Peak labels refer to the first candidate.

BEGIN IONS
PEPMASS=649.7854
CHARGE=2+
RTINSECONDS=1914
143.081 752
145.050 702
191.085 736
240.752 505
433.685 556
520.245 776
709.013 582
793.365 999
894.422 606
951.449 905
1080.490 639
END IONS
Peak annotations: 520.245 = y(5), 793.365 = y(8) +SSV, 894.422 = y(9) +T, 951.449 = y(10) +G, 1080.490 = y(11) +E, 191.085 = a(2)
Peptide matches:
  SMEGTSSVGNSSR - 90%
Mods: none | Elemental formula: C48H83N17O23S | Intensity explained: 60% | Bonds covered: 5 of 12 | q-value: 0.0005 | Precursor neutral mass: 1297.556 Da | Residues the ladder does not order: S1-M2, S6-V8, G9-R13

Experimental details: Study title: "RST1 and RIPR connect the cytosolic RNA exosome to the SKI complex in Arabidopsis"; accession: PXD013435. This one is from Arabidopsis thaliana. Sample conditions: strain: Col-0; material: flower buds. Peptides were produced with trypsin as the protease. Recorded on Q Exactive.